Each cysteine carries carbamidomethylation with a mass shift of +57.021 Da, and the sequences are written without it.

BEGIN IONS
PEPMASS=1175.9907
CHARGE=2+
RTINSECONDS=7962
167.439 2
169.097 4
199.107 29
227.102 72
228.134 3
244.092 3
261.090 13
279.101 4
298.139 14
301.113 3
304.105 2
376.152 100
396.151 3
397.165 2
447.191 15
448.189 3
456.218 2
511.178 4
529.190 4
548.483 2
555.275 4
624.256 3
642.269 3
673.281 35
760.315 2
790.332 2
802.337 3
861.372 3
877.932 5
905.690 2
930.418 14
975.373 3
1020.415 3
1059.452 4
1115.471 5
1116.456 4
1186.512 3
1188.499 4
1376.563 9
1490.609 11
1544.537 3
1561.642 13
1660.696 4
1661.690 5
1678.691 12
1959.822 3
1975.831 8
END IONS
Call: LNEGSSAMANGMEEKEPEAPEM
P(correct): 99%
Molecular formula: C94H151N25O39S3 | Theoretical neutral mass: 2349.9763 Da | Error: -4.0 ppm | Share of listed intensity explained: 86% | Backbone bonds with an ion: 11 of 21 | Protein's organism: Homo sapiens | Residues the ladder does not order: L1-N2, E3-M8, G11-M12, K15-E16, P17-E18, E21-M22
Ion assignments:
279.101,y2 +EM
376.152,y3 +P
447.191,y4 +A
673.281,y6 +PE
930.418,y8 +KE
1059.452,y9 +E
1188.499,y10 +E
1376.563,y12 +GM
1490.609,y13 +N
1561.642,y14 +A
228.134,b2 +LN
790.332,b8
861.372,b9 +A
1678.691,b16
1975.831,b19 +PEA
261.090,y2-H2O
397.165,b4-NH3
642.269,b7-NH3
1660.696,b16-H2O
1661.690,b16-NH3
169.097,AP internal
199.107,EP-CO internal
227.102,EP internal
244.092,NE internal
298.139,PEA internal
301.113,NEG internal

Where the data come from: Taxonomy: Homo sapiens. Experimental condition: material: glioblastoma cell line cells. Fragmentation was carried out by HCD.